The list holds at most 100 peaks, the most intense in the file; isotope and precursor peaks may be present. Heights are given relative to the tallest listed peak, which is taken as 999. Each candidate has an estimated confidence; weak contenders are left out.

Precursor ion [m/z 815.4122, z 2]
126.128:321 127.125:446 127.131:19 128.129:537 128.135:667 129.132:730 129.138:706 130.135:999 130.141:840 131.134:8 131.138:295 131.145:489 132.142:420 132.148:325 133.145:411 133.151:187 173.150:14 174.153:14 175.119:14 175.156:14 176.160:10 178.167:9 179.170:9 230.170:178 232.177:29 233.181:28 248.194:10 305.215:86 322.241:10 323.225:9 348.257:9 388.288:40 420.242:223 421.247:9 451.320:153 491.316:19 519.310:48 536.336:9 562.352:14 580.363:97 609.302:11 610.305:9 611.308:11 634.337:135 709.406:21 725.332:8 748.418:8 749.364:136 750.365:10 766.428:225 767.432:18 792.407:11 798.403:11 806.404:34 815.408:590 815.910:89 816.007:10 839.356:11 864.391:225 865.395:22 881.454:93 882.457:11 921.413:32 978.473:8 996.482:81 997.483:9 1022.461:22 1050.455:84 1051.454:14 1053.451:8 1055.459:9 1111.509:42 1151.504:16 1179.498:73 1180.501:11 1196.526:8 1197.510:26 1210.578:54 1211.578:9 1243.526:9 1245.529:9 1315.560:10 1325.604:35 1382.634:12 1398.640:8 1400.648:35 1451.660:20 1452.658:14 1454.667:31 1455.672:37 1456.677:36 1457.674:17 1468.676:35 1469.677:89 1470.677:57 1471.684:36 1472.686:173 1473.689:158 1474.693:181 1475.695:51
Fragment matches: 451.320 y1 +K[TMTpro], 580.363 y2 +E, 709.406 y3 +E, 766.428 y4 +G, 881.454 y5 +D, 996.482 y6 +D, 1111.509 y7 +D, 1210.578 y8 +V, 420.242 b1 +[TMTpro]-D, 519.310 b2 +V, 634.337 b3 +D, 749.364 b4 +D, 864.391 b5 +D, 921.413 b6 +G, 1050.455 b7 +E, 1179.498 b8 +E, 562.352 y2-H2O, 748.418 y4-H2O, 978.473 y6-H2O, 491.316 a2, 1022.461 a7, 1151.504 a8, 806.404 prec-H2O^2+, 815.408 prec^2+, 305.215 cleaved tag, 126.128 reporter, 127.125 reporter, 127.131 reporter, 128.129 reporter, 128.135 reporter, 129.132 reporter, 129.138 reporter, 130.135 reporter, 130.141 reporter, 131.134 reporter, 131.138 reporter, 131.145 reporter, 132.142 reporter, 132.148 reporter, 133.145 reporter, 133.151 reporter, 421.247 b1 isotope, 750.365 b4 isotope, 767.432 y4 isotope, 815.910 prec^2+ isotope, 865.395 b5 isotope, 882.457 y5 isotope, 997.483 y6 isotope, 1051.454 b7 isotope, 1180.501 b8 isotope, 1211.578 y8 isotope
Plausible peptides: {"[TMTpro]-DVDDDGEEK[TMTpro]": "high"}
Elemental formula: C55[13C]14H110N12[15N]4O28; Theoretical neutral mass: 1628.8027 Da; Error: +4.4 ppm; Intensity explained: 86%; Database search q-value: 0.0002; Residues the ladder does not order: none

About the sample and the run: Sample details: organism: Homo sapiens; influenza A virus; strain: A549; material: cells; fraction: F13. Enzyme used for proteolysis: trypsin. Fragment ions were generated by HCD.